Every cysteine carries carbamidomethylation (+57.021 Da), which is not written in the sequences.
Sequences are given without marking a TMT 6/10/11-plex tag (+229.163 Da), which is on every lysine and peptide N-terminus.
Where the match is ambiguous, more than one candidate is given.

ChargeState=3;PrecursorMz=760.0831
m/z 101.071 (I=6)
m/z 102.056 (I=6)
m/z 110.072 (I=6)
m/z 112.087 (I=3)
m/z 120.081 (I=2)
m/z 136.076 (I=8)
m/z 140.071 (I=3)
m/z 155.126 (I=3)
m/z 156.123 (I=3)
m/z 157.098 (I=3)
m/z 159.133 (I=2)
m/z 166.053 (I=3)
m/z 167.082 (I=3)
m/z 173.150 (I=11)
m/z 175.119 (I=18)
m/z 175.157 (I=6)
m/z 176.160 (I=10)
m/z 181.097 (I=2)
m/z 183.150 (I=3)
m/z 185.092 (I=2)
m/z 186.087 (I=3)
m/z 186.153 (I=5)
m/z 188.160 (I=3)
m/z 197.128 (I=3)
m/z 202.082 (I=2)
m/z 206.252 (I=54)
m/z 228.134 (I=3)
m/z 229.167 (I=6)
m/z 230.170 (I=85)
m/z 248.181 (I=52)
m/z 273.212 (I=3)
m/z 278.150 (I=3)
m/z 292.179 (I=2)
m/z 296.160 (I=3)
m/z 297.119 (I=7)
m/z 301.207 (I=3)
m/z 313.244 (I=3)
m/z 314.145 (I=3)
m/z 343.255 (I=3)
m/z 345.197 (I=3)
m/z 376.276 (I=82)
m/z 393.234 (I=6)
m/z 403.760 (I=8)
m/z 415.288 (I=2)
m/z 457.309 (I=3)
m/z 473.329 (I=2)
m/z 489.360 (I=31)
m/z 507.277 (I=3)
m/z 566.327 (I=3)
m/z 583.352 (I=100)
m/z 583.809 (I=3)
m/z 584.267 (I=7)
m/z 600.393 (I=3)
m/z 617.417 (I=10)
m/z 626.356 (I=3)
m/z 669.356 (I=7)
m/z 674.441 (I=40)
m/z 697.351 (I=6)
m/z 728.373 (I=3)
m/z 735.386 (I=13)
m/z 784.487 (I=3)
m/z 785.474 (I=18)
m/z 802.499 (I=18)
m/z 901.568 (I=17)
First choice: ARGS(ph)PPTSSNIVQGQIK
How sure: fairly high
Elemental formula: C89[13C]8H167N26[15N]2O32P
Calculated mass: 2277.2248 Da
Mass error: +1.2 ppm
Cleavages seen: 8 of 16
Observed mass: 2277.227 Da
Annotation:
b_4-H3PO4 583.35
cleaved tag 230.17
y_1 376.28
y_4 674.44
y_2 489.36
y_5-NH3 785.47
y_5 802.50
y_6 901.57
y_3 617.42
internal PPTSSN 584.27
Imm-Q 101.07
Imm-R-NH3 112.09
a_1 273.21
b_10-H3PO4++ 583.81
internal PPT 296.16
internal QGQ 314.15
b_2 457.31
internal NI 228.13
internal QG 186.09
internal PPT-H2O 278.15
y_3-NH3 600.39
b_1 301.21
b_4-H3PO4++ 292.18
internal SN 202.08

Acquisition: Source species: Homo sapiens. Recorded for this sample: strain: MCF-7; material: cells; mixed conditions: estrogen; estrogen plus rapamycin. The peptides were measured on Q Exactive.